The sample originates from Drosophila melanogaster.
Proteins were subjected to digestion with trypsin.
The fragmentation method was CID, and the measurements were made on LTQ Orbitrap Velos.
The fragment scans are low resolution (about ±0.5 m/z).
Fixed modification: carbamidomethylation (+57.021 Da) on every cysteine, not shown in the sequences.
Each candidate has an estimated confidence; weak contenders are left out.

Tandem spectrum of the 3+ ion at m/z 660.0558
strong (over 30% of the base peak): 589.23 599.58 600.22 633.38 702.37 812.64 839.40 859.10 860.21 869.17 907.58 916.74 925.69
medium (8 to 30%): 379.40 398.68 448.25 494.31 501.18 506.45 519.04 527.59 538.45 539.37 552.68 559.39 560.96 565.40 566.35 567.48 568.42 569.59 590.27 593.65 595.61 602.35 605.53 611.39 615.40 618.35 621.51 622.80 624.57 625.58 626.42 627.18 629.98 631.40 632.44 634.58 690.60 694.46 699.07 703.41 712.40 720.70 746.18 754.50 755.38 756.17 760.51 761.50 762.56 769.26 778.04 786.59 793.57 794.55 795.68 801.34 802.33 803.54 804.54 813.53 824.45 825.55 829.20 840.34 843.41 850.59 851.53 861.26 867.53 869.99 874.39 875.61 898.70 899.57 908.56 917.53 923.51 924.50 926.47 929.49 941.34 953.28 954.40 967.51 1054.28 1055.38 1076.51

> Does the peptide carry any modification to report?
Nope.

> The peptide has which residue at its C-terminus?
It is lysine (K).

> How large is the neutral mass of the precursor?
1977.146 Da, obtained as 3 × (m/z − 1.00728).

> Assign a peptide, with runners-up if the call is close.
- KLLNLQAGEHLKPEFLK (very strong)

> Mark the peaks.
869.17: y15 2+, 925.69: y16 2+, 907.58: b16-H2O 2+, 812.64: y14 2+, 916.74: b16 2+, 860.21: b15 2+, 633.38: y5, 599.58: y10 2+, 755.38: y13 2+, 786.59: b14 2+, 506.45: y8 2+, 761.50: y6, 874.39: y7, 967.51: b9, 634.58: y5 iso1, 762.56: y6 iso1, 699.07: y12 2+

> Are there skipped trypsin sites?
Count: 1. Location: after K1.

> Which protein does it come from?
Glutathione S-transferase D1 (GstD1, P20432), residues 30 to 46.

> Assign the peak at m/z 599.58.
Peak m/z 599.58 -> y10 2+: the last 10 residues (GEHLKPEFLK), charge 2+.

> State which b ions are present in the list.
b9, b14, b15 and b16.